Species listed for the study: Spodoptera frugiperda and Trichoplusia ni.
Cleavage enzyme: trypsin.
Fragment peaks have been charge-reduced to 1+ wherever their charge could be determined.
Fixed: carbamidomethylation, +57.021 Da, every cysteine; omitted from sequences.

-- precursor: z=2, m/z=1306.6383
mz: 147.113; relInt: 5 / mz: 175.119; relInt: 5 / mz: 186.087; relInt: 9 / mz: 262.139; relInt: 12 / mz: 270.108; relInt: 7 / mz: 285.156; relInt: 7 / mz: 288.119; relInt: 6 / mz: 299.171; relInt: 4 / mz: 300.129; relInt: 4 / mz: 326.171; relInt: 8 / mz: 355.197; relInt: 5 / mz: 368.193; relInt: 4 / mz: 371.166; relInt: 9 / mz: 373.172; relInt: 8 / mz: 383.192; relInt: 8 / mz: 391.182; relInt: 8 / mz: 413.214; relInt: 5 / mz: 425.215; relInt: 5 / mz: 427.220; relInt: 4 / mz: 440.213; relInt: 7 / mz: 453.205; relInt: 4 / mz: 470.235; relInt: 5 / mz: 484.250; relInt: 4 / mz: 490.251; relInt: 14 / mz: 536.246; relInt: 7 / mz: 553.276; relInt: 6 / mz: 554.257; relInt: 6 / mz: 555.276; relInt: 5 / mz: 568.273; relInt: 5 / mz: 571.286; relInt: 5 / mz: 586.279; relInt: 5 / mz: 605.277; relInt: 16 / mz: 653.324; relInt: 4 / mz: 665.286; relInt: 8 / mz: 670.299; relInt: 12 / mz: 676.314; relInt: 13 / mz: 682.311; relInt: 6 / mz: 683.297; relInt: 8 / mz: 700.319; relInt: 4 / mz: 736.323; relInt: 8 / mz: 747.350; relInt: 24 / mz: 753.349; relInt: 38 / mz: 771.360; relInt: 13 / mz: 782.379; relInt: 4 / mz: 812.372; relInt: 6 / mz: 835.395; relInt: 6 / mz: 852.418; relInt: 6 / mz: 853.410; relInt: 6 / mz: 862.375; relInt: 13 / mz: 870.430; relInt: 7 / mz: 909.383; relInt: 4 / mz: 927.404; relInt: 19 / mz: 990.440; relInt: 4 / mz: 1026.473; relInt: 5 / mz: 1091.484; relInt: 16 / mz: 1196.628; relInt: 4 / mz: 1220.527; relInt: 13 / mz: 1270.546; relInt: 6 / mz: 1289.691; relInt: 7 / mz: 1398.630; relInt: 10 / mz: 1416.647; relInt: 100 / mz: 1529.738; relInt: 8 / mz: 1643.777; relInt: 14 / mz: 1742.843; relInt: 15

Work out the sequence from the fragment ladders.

Charge 2+ and m/z 1306.6383 put the neutral mass of the precursor at 2611.262 Da.

The y ions, taken from the C-terminus, build up from water plus a proton (19.018):
y1 147.113: +128.095 = K
y2 262.139: +115.026 = D
y3 391.182: +129.043 = E
y4 490.251: +99.069 = V
y5 605.277: +115.026 = D
y6 676.314: +71.037 = A
y7 747.350: +71.036 = A
y8 862.375: +115.025 = D
y9 990.440: +128.065 = Q
y10 1091.484: +101.044 = T
y11 1220.527: +129.043 = E
y13 1416.647: +196.120 = maybe P + V; order not shown
y14 1529.738: +113.091 = L/I
y15 1643.777: +114.039 = N
y16 1742.843: +99.066 = V
Step from the final y ion to the whole peptide (MH+): 869.43 = a stretch of undetermined residues

b series from the N-terminal end, starting value H+ (1.007):
b(n) 288.119: +287.112 = maybe T + W; order not shown
b(n) 586.279: +298.160 = a stretch of undetermined residues
b(n) 700.319: +114.040 = N
b(n) 771.360: +71.041 = A
b(n) 870.430: +99.070 = V
b(n) 1196.628: +326.198 = a stretch of undetermined residues

From these steps alone: [gap 287.112][gap 298.160]NAVVNL[gap 196.120]ETQDAADVEDK. Leu and Ile weigh the same, so both are written L.

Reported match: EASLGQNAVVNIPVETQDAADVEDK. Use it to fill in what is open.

287.112 = EAS (calculated 287.112)
298.160 = LGQ (calculated 298.164)
196.120 = PV (calculated 196.121)
Calculated mass 2611.261 Da; observed 2611.262 Da.

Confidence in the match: 99%
Interpreted peaks: 147.113 (y1) | 262.139 (y2) | 391.182 (y3) | 490.251 (y4) | 605.277 (y5) | 676.314 (y6) | 747.350 (y7) | 862.375 (y8) | 990.440 (y9) | 1091.484 (y10) | 1220.527 (y11) | 1416.647 (y13) | 1529.738 (y14) | 1643.777 (y15) | 1742.843 (y16) | 288.119 (b3) | 586.279 (b6) | 700.319 (b7) | 771.360 (b8) | 870.430 (b9) | 1196.628 (b12) | 373.172 (y3-H2O) | 1398.630 (y13-H2O) | 270.108 (b3-H2O) | 383.192 (b4-H2O) | 440.213 (b5-H2O) | 568.273 (b6-H2O) | 682.311 (b7-H2O) | 683.297 (b7-NH3) | 753.349 (b8-H2O) | 852.418 (b9-H2O) | 853.410 (b9-NH3) | 186.087 (internal GQ) | 285.156 (internal NAV) | 299.171 (internal LGQ) | 300.129 (internal GQN) | 326.171 (internal PVE) | 371.166 (internal GQNA) | 413.214 (internal LGQN) | 427.220 (internal PVET) | 555.276 (internal PVETQ) | 670.299 (internal PVETQD)